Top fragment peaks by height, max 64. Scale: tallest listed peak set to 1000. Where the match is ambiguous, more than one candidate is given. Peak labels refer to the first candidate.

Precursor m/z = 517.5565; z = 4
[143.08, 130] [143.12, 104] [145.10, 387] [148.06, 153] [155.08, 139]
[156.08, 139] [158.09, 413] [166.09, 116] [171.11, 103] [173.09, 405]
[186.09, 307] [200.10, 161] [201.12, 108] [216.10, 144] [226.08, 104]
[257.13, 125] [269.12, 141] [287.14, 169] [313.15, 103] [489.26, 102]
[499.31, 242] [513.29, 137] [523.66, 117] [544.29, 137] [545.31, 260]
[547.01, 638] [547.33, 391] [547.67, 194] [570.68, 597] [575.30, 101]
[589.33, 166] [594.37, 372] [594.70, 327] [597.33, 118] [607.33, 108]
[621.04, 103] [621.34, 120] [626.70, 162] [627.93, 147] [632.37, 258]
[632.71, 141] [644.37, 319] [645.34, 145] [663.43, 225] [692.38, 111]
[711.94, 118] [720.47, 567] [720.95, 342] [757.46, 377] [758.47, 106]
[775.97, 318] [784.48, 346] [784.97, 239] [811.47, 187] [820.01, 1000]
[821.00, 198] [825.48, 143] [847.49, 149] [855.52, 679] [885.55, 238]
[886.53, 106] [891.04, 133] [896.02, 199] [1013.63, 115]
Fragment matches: 148.06 -> y1 +E, 545.31 -> y4 +QRL, 644.37 -> y5 +V, 757.46 -> y6 +L, 885.55 -> y7 +K, 627.93 -> y10²⁺ +IKK, 663.43 -> y11²⁺ +A, 720.47 -> y12²⁺ +N, 784.48 -> y13²⁺ +Q, 820.01 -> y14²⁺ +A, 547.01 -> y14³⁺, 855.52 -> y15²⁺ +A, 570.68 -> y15³⁺, 891.04 -> y16²⁺ +A, 594.37 -> y16³⁺, 632.37 -> y17³⁺ +N, 173.09 -> b2 +AT, 287.14 -> b3 +N, 711.94 -> y12-NH3²⁺, 775.97 -> y13-NH3²⁺, 155.08 -> b2-H2O, 269.12 -> b3-H2O, 145.10 -> a2, 143.08 -> internal-AA, 158.09 -> internal-NA-CO, 186.09 -> internal-NA, 200.10 -> internal-AQ, 216.10 -> internal-TN, 257.13 -> internal-NAA
Sequence: ATNAAAQNAIKKKLVQRLE
Match probability: 99%
Error: +0.4 ppm | Backbone bonds with an ion: 13 of 18 | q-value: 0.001 | From protein: Talin-1 (TLN1, Q9Y490) | Precursor neutral mass: 2066.197 Da

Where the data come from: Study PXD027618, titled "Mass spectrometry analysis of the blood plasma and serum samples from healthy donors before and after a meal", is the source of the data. The sample comes from Homo sapiens. The sample: material: blood serum; clinical group: healthy; extract: endogenous peptides (below 10 kDa ultrafiltrate, C18 desalted). Peptides analyzed as is, no protease digest. Acquisition instrument: Q Exactive HF.